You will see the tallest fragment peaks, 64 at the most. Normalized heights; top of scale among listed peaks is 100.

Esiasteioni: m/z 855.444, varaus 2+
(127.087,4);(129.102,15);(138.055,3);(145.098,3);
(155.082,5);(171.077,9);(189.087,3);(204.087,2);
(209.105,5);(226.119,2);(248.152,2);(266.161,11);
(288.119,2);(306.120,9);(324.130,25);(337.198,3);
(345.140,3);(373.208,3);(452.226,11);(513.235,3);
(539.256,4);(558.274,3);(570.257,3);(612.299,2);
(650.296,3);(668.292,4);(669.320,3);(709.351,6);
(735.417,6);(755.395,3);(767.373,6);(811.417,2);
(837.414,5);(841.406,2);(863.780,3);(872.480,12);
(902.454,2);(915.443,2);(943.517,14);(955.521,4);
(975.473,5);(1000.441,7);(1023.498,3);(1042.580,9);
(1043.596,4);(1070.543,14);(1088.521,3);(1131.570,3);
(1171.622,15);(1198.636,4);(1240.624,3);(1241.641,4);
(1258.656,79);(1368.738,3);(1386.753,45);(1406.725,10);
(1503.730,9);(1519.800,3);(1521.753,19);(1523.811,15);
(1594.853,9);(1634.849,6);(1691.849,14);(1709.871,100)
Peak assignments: 735.417 = y6; 872.480 = y7; 943.517 = y8; 1042.580 = y9; 1171.622 = y10; 1258.656 = y11; 1386.753 = y12; 1523.811 = y13; 1594.853 = y14; 324.130 = b3; 452.226 = b4; 539.256 = b5; 668.292 = b6; 767.373 = b7; 975.473 = b9; 1131.570 = b10; 1406.725 = b12; 1521.753 = b13; 1634.849 = b14; 1241.641 = y11-NH3; 1368.738 = y12-H2O; 306.120 = b3-H2O; 650.296 = b6-H2O; 1503.730 = b13-H2O; 1709.871 = precursor; 209.105 = AH internal; 266.161 = HK internal; 337.198 = AHK internal
Peptide: DAHKSEVAHRFKDLG, almost certain, 99%
Mods: none
Calculated mass: 1708.8645 Da
Explained intensity: 74%
Bond coverage: 13 of 14
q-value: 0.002

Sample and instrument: The biological source of the sample is Homo sapiens. Sample details: material: tooth enamel (archaeological remains). Take into account that no protease digestion was applied to these peptides. Data acquired on Q Exactive.